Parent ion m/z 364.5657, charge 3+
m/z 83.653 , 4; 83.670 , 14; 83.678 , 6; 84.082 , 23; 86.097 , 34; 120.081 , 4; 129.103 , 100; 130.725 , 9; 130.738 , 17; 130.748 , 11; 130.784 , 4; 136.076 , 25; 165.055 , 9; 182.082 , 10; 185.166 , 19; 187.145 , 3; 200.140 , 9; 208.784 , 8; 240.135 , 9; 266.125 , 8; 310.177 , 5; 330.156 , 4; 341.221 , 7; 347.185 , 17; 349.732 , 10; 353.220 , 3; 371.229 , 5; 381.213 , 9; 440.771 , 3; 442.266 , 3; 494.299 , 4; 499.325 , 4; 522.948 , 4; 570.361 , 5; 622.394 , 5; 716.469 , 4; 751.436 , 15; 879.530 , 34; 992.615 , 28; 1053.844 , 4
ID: VLKEKIAKY - very high, 99%
Explained intensity: 45%
Bonds covered: 8 of 8
Taxon: Homo sapiens
Observed mass: 1090.675 Da
Fragment assignments:
86.097  L/I immonium
879.530  y7
992.615  y8
136.076  Y immonium
84.082  K-NH3 immonium
185.166  a2
751.436  y6
182.082  y1
381.213  y3
622.394  y5
371.229  internal LKE
310.177  y2
494.299  y4
499.325  internal LKEK
353.220  internal LKE-H2O
442.266  internal EKIA

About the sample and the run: The sample was prepared from Homo sapiens. Experimental condition: material: ovarian tumor tissue; clinical group: high-grade serous ovarian carcinoma; extract: MHC class I immunoprecipitated peptides (W6/32). Digestion: none; peptides measured without protease treatment. Spectrometer: Q Exactive HF.